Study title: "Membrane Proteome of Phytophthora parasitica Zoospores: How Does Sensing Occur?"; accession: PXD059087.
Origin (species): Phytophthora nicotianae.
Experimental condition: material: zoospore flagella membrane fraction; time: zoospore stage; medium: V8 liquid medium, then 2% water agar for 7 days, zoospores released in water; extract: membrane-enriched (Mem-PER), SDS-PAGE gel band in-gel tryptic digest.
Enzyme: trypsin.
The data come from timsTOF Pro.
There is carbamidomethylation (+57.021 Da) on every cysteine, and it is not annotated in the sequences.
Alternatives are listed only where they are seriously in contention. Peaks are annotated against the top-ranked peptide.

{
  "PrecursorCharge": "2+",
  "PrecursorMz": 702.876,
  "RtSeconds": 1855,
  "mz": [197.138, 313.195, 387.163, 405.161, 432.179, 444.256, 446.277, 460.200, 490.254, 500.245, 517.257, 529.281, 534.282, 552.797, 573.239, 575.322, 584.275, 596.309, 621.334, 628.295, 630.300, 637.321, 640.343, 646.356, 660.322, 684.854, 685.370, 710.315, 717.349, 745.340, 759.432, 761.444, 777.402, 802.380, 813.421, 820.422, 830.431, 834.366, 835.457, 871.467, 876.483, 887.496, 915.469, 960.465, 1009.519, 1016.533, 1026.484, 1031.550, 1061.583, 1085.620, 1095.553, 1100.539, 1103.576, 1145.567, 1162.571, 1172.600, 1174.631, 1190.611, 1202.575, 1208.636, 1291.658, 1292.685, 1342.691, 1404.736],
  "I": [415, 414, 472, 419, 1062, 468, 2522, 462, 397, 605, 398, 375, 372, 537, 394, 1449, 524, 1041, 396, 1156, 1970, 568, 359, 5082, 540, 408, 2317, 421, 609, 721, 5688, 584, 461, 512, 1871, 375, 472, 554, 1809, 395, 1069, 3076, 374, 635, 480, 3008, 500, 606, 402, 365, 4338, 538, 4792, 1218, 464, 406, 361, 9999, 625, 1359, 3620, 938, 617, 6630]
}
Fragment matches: 446.277: y3+; 575.322: y4+; 646.356: y5+; 759.432: y6+; 887.496: y7+; 444.256: y7++; 1016.533: y8+; 1103.576: y9+; 1190.611: y10+; 1291.658: y11+; 830.431: b8+; 1145.567: b10+; 1172.600: y10-H2O+; 637.321: y11-H2O++; 500.245: b5-H2O+; 628.295: b6-H2O+; 1404.736: parent+; 405.161: internal-TSSE
Putative peptide: ITSSEQLAEWIK
Certainty: 99%
Close rivals: none found
Modifications: none
Calculated monoisotopic mass: 1403.7296 Da
Intensity explained: 60%
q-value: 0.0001
Precursor neutral mass: 1403.737 Da
Residues whose order the peaks leave open: I11-K12